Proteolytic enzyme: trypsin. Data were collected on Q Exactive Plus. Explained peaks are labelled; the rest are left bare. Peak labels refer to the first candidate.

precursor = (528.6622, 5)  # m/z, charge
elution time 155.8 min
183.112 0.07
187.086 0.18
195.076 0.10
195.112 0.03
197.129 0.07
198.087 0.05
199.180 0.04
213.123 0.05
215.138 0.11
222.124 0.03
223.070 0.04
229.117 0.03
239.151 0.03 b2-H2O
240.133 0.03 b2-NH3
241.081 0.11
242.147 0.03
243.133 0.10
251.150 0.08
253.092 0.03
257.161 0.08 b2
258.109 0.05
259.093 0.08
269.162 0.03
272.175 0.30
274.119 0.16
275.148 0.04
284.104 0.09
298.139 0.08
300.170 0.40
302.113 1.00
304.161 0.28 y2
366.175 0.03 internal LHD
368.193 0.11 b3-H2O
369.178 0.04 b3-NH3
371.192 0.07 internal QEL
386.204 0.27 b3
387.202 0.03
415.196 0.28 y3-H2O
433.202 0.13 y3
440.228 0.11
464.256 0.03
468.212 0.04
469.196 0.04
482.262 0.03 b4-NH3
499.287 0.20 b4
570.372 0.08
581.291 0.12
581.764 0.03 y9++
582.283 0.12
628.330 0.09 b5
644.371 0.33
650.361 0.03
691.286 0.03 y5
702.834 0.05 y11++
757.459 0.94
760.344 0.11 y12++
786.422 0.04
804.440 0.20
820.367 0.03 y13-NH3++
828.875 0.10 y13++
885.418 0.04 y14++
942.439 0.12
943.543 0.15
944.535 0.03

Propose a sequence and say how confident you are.
KQELEEILHDLESRVEEEEER (0.99)

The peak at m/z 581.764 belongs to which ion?
The identity of the m/z 581.764 peak is y9++: the last 9 residues (SRVEEEEER), charge 2+.